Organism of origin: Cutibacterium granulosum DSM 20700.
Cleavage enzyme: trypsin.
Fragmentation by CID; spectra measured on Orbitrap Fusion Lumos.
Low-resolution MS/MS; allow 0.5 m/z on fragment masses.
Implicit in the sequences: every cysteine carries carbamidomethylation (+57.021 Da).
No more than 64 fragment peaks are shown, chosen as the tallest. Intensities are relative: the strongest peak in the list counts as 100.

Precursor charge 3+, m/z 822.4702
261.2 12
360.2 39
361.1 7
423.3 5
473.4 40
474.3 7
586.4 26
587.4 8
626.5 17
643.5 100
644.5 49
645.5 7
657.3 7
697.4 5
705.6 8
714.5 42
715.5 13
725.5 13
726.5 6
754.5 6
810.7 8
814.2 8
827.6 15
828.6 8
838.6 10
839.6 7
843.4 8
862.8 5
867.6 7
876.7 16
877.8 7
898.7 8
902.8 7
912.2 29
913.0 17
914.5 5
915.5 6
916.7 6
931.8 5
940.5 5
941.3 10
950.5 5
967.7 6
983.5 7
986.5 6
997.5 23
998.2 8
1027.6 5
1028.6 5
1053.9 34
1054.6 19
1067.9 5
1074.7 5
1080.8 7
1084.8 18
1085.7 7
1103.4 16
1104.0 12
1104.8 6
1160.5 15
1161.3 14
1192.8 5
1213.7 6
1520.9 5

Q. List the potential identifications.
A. SSKPLLVIAEDVEGEALAGLIVNK, 99%

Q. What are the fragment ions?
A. 261.2 = y2, 360.2 = y3, 361.1 = y3 iso1, 473.4 = y4, 474.3 = y4 iso1, 586.4 = y5, 587.4 = y5 iso1, 626.5 = b6, 643.5 = y6, 644.5 = y6 iso1, 705.6 = y14-H2O^2, 714.5 = y7, 715.5 = y7 iso1, 725.5 = b7, 726.5 = b7 iso1, 827.6 = y8, 828.6 = y8 iso1, 838.6 = b8, 867.6 = b17-H2O^2, 876.7 = b17^2, 898.7 = y9, 912.2 = b18^2, 940.5 = b19^2, 997.5 = b20^2, 1027.6 = y10, 1053.9 = b21^2, 1084.8 = y11, 1085.7 = y11 iso1, 1103.4 = b22^2, 1160.5 = b23^2, 1213.7 = y12

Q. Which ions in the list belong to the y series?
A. y2, y3, y4, y5, y6, y7, y8, y9, y10, y11 and y12.

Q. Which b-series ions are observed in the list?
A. b6, b7, b8, b17, b18, b19, b20, b21, b22 and b23.

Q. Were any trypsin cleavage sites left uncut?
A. No site was missed.

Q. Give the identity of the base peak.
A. That's y6 at m/z 643.5, in other words the last 6 residues (GLIVNK), charge 1+.